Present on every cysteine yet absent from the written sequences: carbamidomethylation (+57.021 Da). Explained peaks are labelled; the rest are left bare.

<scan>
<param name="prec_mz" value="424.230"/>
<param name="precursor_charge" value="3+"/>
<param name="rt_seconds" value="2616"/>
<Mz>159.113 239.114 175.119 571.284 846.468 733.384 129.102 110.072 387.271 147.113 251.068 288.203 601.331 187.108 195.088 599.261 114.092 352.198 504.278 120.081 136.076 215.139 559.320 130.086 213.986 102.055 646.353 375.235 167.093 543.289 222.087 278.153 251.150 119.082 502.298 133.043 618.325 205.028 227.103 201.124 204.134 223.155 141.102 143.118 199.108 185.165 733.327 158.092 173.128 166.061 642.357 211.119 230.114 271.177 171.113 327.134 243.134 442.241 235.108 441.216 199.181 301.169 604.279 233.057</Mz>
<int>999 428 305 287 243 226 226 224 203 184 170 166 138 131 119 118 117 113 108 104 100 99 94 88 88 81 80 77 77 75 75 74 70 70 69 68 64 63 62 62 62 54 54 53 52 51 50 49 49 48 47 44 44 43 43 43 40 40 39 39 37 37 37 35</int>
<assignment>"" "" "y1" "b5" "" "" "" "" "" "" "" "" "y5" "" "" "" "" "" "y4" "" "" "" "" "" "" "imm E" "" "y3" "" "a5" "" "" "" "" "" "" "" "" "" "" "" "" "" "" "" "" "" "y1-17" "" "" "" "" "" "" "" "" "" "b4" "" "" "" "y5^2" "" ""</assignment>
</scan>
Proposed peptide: RDLGEVPEVTR, 0.90
Elemental formula: C53H91N17O19; Theoretical neutral mass: 1269.6677 Da; Explained intensity: 17%; Bond coverage: 6 of 10; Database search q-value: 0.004

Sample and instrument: The proteins underwent trypsin digestion. Which instrument? Q Exactive.